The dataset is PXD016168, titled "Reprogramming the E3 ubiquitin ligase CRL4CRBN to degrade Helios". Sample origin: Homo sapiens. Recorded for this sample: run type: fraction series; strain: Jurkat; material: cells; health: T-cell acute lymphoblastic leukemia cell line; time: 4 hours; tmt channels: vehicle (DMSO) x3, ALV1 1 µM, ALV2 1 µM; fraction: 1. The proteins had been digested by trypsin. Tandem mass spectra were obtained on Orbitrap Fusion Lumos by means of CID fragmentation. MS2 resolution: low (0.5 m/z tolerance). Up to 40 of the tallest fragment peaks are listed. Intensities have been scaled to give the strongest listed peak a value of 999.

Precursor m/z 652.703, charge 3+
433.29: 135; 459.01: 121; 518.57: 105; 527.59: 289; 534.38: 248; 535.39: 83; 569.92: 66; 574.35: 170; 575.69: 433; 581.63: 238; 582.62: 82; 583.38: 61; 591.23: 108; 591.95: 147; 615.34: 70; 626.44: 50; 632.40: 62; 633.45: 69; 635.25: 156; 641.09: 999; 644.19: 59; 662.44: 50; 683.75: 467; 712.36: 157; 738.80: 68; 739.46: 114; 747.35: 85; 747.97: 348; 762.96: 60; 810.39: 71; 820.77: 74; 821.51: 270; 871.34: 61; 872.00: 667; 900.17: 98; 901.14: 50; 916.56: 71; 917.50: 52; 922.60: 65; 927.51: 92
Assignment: LTTFQALQHPWVTGK[TMT6plex]
Conf.: confident, 99%
Calculated monoisotopic mass: 1955.0832 Da; Matched intensity: 34%; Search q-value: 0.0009; Protein match: Calcium/calmodulin-dependent protein kinase type IV (CAMK4, Q16566); Measured neutral mass: 1955.087 Da; Residues the ladder does not order: L1-T2, T3-F4, A6-Q8, P10-W11, G14-K15
Identified fragments: y2+ (433.29); y6++ (459.01); y7++ (527.59); y3+ (534.38); y3+ M+1 (535.39); b5-NH3+ (574.35); y13+++ (581.63); b5+ or y8++ (591.23); y4+ (633.45); y10++ (683.75); b12++ (712.36); y11++ (747.35); y6+ (916.56); y6+ M+1 (917.50)